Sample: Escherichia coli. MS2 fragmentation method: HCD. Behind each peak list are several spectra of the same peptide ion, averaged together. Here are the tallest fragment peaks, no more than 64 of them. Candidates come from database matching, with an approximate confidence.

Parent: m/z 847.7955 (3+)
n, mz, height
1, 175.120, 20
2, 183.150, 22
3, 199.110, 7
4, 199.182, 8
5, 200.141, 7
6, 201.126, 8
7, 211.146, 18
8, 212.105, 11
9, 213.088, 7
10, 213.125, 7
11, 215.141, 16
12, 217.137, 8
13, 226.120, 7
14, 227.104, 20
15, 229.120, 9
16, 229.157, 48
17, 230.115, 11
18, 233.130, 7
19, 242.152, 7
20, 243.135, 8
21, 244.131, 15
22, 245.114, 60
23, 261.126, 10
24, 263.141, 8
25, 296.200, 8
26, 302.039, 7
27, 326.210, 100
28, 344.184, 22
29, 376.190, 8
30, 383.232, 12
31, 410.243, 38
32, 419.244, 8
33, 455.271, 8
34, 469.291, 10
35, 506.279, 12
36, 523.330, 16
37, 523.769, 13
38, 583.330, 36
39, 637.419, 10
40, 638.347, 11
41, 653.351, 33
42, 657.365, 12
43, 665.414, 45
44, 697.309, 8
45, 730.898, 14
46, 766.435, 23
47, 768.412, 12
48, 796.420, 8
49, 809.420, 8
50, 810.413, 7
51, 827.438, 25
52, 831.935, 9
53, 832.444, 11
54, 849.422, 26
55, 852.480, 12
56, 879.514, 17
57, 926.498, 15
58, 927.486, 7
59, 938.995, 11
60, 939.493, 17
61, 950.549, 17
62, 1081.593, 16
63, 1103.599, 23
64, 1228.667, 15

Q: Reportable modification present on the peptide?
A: No, none to report.

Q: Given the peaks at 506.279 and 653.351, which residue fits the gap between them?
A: A gap of 147.072 fits phenylalanine (F), residue mass 147.068.

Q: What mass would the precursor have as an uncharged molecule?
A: 2540.365 Da [(m/z − 1.00728) × 3].

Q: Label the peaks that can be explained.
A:
- y1 +R, 175.120
- y3 +ML, 419.244
- y4 +S, 506.279
- y5 +F, 653.351
- y6 +L, 766.435
- y7 +L, 879.514
- y8 +A, 950.549
- y9 +M, 1081.593
- y10 +F, 1228.667
- y16²⁺, 938.995
- b4, 469.291
- b6 +PV, 665.414
- b10, 1103.599
- b12²⁺ +PL, 657.365
- b13²⁺ +F, 730.898
- b14²⁺ +M, 796.420
- b15²⁺ +A, 831.935
- a6, 637.419
- int ALQP, 410.243
- b15²⁺+i, 832.444
- y16²⁺+i, 939.493

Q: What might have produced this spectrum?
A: {"RALQPVPPDEPLFMALLFSMLR": "firm, 99%"}

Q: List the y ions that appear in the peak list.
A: y1, y3, y4, y5, y6, y7, y8, y9, y10 and y16.

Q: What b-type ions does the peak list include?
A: b4, b6, b10, b12, b13, b14 and b15.